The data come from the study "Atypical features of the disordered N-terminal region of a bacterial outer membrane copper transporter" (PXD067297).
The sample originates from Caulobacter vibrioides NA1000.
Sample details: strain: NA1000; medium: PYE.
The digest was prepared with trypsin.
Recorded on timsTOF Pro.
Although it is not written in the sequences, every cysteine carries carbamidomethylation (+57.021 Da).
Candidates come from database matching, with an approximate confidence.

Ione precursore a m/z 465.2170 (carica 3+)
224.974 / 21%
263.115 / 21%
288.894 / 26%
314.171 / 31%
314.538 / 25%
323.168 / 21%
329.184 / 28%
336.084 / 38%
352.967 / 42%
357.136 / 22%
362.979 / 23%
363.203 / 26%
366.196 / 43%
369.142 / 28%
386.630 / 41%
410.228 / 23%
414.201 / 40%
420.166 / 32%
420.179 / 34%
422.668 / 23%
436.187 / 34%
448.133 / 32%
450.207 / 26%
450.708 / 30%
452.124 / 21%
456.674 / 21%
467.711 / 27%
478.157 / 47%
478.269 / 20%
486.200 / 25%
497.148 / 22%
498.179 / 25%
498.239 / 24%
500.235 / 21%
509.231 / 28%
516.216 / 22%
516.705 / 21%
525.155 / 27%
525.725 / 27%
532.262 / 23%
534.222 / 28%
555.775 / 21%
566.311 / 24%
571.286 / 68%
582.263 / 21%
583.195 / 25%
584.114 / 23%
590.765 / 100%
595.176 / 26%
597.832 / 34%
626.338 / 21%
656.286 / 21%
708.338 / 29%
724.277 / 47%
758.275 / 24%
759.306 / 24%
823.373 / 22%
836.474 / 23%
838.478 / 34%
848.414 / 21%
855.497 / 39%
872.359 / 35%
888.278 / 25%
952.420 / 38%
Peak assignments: [(571.29, "y4"), (708.34, "y5 +H"), (952.42, "y7 +ED"), (534.22, "y8^2+ +D"), (590.77, "y9^2+ +L"), (823.37, "b8"), (467.71, "y7-H2O^2+"), (582.26, "y9-NH3^2+")]
Possible peptides:
#1 GGVLDEDHNFYK [more likely than not]
Measured neutral mass: 1392.629 Da